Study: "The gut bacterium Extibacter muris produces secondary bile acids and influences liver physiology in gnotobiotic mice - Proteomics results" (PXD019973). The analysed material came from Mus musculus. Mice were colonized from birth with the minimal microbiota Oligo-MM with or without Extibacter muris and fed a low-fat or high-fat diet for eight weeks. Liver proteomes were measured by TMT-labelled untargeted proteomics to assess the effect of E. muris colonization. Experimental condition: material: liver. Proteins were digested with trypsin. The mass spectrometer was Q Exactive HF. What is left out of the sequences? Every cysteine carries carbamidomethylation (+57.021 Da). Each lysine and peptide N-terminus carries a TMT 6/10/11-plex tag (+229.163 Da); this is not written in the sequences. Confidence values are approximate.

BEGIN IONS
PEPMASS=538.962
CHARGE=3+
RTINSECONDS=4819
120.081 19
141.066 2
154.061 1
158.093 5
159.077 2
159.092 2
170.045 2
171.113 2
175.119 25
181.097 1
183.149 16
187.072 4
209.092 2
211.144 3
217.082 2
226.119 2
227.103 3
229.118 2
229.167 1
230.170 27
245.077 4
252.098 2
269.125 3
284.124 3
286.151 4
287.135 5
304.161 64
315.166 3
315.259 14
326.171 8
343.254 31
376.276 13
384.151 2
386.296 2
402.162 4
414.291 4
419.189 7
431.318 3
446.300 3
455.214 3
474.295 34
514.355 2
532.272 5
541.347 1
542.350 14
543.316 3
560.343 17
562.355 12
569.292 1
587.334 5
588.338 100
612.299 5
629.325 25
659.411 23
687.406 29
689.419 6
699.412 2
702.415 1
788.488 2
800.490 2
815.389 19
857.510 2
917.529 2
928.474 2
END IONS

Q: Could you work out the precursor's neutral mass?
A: 1613.864 Da = 3 × (m/z − 1.00728).

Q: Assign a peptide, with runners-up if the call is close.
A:
1) IMNVIGEPIDER	near certain

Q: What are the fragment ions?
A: 175.12 = y1+ | 304.16 = y2+ | 419.19 = y3+ | 532.27 = y4+ | 629.33 = y5+ | 315.17 = y5++ | 815.39 = y7+ | 928.47 = y8+ | 343.25 = b1+ | 474.30 = b2+ | 588.34 = b3+ | 687.41 = b4+ | 800.49 = b5+ | 857.51 = b6+ | 158.09 = y1-NH3+ | 286.15 = y2-H2O+ | 287.14 = y2-NH3+ | 402.16 = y3-NH3+ | 612.30 = y5-NH3+ | 315.26 = a1+ | 446.30 = a2+ | 560.34 = a3+ | 659.41 = a4+ | 159.08 = GE-CO internal | 171.11 = IG internal | 183.15 = PI-CO internal | 187.07 = GE internal | 209.09 = EP-H2O internal | 211.14 = PI internal | 217.08 = DE-CO internal | 227.10 = EP internal | 229.12 = ID internal | 245.08 = DE internal | 284.12 = GEP internal | 326.17 = PID internal | 455.21 = EPID internal | 230.17 = intact tag

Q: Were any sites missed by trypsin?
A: Missed sites: 0.

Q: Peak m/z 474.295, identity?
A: The ion b2+ accounts for m/z 474.295: the first 2 residues (IM), charge 1+.

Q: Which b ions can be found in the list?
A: b1, b2, b3, b4, b5 and b6.